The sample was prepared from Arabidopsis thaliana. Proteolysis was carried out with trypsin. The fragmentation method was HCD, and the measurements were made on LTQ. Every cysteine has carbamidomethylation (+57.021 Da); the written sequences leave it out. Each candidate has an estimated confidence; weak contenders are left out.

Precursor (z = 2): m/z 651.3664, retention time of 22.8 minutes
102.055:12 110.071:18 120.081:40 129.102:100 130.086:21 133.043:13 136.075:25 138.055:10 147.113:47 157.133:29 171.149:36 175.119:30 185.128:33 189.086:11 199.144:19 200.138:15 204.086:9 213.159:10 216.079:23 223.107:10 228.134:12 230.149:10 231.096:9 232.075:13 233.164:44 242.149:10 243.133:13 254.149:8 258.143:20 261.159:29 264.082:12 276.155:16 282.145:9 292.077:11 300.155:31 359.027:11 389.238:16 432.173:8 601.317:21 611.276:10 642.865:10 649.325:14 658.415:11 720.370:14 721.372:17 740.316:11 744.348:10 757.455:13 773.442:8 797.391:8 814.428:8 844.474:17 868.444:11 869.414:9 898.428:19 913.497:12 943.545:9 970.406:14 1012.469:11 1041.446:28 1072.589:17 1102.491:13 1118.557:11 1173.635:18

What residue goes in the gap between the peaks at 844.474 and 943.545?
The gap comes to 99.071. The residue that fits is valine (V), residue mass 99.068.

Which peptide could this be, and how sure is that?
KTEVADGLVLEK, probability 99%

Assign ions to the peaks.
129.102: y1-H2O
147.113: y1
300.155: EVA internal
130.086: y1-NH3
258.143: y2-H2O
1173.635: y11
1072.589: y10
844.474: y8
389.238: y3
276.155: y2
102.055: imm. E
913.497: b9
658.415: y6
230.149: b2
282.145: EVA-H2O internal
943.545: y9
773.442: y7
814.428: b8